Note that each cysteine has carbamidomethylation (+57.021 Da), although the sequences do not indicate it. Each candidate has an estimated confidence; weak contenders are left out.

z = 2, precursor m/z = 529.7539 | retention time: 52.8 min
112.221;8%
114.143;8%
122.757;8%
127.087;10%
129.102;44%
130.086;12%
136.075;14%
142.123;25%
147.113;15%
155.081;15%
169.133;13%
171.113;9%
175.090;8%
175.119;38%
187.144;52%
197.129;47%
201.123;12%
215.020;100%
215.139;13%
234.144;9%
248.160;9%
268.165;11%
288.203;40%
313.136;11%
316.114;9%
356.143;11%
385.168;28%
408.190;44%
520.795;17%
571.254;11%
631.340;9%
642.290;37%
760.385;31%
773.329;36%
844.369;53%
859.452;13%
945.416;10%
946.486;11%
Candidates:
- LTAMAYCTK (confidence 99%)
Modifications: only the fixed ones
Molecular formula: C45H75N11O14S2
Error: -0.4 ppm
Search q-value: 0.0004
Protein match: Desulfoferrodoxin ferrous iron-binding domain-containing protein (NAMH_0095, B9L7C4)
Position in protein: 105-113
Neutral mass: 1057.493 Da
Order not fixed by the main ion series: none
Fragment assignments:
844.369 y7
187.144 a2
197.129 b2-18
129.102 y1-18
408.190 y3
642.290 y5
773.329 y6
147.113 y1
136.075 Imm-Y
215.139 b2
130.086 y1-17
268.165 b3-18
571.254 y4
313.136 y5-17^2
945.416 y8
248.160 y2

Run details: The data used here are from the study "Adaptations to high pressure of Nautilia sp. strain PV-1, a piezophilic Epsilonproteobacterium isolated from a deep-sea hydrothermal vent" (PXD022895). The sample comes from Nautilia sp. PV-1. Cells lysed in Laemmli buffer with sonication and urea, SDS-PAGE gel bands trypsin-digested, peptides desalted on a precolumn and separated on a 75 µm nano column; label-free spectral counting on Q Exactive HF with nanoelectrospray. Sample conditions: strain: PV-1; material: cells; genome: NZ_CP026530. Cleavage enzyme: trypsin. Acquired on Q Exactive HF.